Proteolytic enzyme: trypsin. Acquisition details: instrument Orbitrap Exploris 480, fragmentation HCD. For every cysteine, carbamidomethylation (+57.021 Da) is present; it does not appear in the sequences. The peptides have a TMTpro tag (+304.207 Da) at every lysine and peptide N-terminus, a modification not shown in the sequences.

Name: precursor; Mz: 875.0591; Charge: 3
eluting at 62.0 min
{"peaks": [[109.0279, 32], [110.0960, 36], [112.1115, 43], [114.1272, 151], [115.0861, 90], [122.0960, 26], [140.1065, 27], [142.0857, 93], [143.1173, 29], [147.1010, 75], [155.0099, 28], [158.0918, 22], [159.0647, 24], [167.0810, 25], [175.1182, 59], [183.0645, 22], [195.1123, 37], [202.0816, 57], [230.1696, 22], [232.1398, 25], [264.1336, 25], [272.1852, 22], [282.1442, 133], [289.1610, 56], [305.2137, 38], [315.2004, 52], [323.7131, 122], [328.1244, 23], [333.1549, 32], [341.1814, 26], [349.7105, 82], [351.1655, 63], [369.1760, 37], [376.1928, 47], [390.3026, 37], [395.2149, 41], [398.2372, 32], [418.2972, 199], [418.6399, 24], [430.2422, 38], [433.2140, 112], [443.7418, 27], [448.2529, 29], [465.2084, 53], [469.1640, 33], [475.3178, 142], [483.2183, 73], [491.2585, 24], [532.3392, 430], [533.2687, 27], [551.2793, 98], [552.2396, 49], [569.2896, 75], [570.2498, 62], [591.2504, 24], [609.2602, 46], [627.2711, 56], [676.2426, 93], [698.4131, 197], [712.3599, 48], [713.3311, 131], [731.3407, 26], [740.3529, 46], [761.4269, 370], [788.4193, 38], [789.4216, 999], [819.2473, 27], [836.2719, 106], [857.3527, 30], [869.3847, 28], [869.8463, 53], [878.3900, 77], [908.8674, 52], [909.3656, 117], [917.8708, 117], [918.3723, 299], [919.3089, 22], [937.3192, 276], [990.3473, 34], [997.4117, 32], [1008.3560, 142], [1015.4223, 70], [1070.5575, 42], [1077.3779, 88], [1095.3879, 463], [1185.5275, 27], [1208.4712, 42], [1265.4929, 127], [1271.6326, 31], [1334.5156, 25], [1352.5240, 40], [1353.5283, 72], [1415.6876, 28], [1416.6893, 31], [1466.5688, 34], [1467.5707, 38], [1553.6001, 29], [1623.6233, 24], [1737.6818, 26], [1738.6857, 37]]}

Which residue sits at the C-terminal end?
Arginine, R.

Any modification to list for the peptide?
Yes, record phosphorylation on Y18.

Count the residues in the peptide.
Residues: 23.

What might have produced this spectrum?
LGGPCPPSSNSGISATCY[Phospho]GSGGR
Match confidence: 0.99

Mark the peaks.
789.4216 = b5; 1095.3879 = y10; 532.3392 = b3; 761.4269 = a5; 937.3192 = y8; 418.2972 = b1; 1008.3560 = y9; 475.3178 = b2; 282.1442 = internal PPS; 1265.4929 = y12; 909.3656 = y18-NH3++; 917.8708 = y18++; 433.2140 = y5; 836.2719 = y7; 676.2426 = y6; 1077.3779 = y10-H2O; 483.2183 = internal PPSSN; 570.2498 = internal PPSSNS; 175.1182 = y1; 202.0816 = internal SN; 289.1610 = y3; 908.8674 = y18-H2O++; 376.1928 = y4; 1070.5575 = b8; 1208.4712 = y11; 1352.5240 = y13; 1467.5707 = y14 13C; 305.2137 = cleaved tag; 1738.6857 = y17 13C; 369.1760 = internal PPSS; 195.1123 = internal PP; 390.3026 = a1; 1466.5688 = y14; 990.3473 = y9-H2O; 469.1640 = y8++; 1271.6326 = b10; 1416.6893 = b12 13C; 1553.6001 = y15; 869.3847 = precursor-NH3+++; 1415.6876 = b12; 819.2473 = y7-NH3; 1737.6818 = y17; 1334.5156 = y13-H2O; 264.1336 = internal PPS-H2O; 232.1398 = y2; 418.6399 = y7++; 919.3089 = y8-H2O; 158.0918 = y1-NH3

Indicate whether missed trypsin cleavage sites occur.
No missed cleavages.